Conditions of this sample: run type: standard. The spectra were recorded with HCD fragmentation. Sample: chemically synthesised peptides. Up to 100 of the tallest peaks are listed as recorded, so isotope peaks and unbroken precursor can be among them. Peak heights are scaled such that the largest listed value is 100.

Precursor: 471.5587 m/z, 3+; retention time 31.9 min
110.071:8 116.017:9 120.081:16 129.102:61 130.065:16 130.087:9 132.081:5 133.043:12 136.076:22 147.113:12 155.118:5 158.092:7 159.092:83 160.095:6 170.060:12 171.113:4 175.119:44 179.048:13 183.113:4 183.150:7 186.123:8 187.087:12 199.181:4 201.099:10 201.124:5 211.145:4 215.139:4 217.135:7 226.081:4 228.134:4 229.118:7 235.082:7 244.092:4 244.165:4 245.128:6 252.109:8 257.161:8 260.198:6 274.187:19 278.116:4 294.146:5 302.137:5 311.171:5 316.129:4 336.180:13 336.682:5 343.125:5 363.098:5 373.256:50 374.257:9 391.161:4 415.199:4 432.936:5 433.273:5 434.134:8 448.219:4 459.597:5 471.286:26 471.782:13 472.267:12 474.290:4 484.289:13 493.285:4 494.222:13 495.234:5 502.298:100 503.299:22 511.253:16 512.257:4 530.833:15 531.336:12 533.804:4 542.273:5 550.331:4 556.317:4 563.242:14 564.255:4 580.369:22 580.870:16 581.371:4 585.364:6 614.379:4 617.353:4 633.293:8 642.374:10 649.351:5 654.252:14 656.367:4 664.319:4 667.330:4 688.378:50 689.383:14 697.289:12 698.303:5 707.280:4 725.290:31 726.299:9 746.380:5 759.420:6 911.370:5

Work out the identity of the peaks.
175.119 (y1 +R) | 274.187 (y2 +V) | 373.256 (y3 +V) | 502.298 (y4 +E) | 688.378 (y5 +W) | 759.420 (y6 +A) | 494.222 (b4) | 654.252 (b5 +C[Carbamidomethyl]) | 725.290 (b6 +A) | 911.370 (b7 +W) | 158.092 (y1-NH3) | 257.161 (y2-NH3) | 484.289 (y4-H2O) | 336.180 (y5-NH3(2+)) | 707.280 (b6-H2O) | 201.124 (EV-CO internal) | 229.118 (EV internal) | 316.129 (WE internal) | 363.098 (SDC[Carbamidomethyl] internal) | 415.199 (WEV internal) | 434.134 (SDC[Carbamidomethyl]A internal) | 133.043 (Imm-C(cam)) | 136.076 (Imm-Y) | 159.092 (Imm-W) | 160.095 (Imm-W iso1) | 336.682 (y5-NH3(2+) iso1) | 374.257 (y3 iso1) | 503.299 (y4 iso1) | 689.383 (y5 iso1) | 726.299 (b6 iso1)

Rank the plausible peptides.
KYSDC[Carbamidomethyl]AWEVVR
Est. probability: 99%

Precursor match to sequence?
The expected m/z is 471.5591, making the error -0.8 ppm.

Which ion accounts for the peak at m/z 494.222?
m/z: 494.222 | Ion: b4 | Description: the first 4 residues (KYSD), charge 1+